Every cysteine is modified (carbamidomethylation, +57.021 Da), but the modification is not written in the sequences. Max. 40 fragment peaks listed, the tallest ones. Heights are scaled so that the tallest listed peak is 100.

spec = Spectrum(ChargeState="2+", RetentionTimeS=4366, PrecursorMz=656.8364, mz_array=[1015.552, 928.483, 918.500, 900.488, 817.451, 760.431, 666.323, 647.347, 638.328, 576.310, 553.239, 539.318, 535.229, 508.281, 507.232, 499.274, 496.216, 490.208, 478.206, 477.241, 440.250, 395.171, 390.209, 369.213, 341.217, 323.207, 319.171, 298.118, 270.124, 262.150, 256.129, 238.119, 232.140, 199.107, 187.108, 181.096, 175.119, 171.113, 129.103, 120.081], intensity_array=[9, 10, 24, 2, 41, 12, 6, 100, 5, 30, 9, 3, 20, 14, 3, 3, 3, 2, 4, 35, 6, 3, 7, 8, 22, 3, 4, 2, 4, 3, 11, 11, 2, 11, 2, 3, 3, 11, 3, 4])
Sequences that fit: {"(-17.03)-QWPTGIAVSASGR": "99%"}
Elemental formula: C58H89N17O18
Monoisotopic mass: 1311.6571 Da
Bond coverage: 11 of 12
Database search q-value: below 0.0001
From protein: Major royal jelly protein (SMACR_08521, A0A8S8ZCS8)
Taxon: Sordaria macrospora
Measured neutral mass: 1311.658 Da
Fragment annotation:
171.113  internal GI
175.119  y1+
181.096  internal PT-H2O
187.108  internal VS
199.107  internal PT
232.140  y2+
238.119  internal PTG-H2O
256.129  internal PTG
270.124  a2+
298.118  b2+
319.171  y3+
341.217  internal GIAV
369.213  internal PTGI
390.209  y4+
395.171  b3+
440.250  internal PTGIA
477.241  y5+
478.206  b4-H2O+
496.216  b4+
499.274  y11-H2O++
508.281  y11++
535.229  b5-H2O+
539.318  internal PTGIAV
553.239  b5+
576.310  y6+
638.328  a6+
647.347  y7+
666.323  b6+
760.431  y8+
817.451  y9+
900.488  y10-H2O+
918.500  y10+
1015.552  y11+

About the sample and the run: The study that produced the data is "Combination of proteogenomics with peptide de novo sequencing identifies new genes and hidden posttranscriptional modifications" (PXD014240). The sample under study is from Sordaria macrospora. The peptides come from proteins digested with trypsin.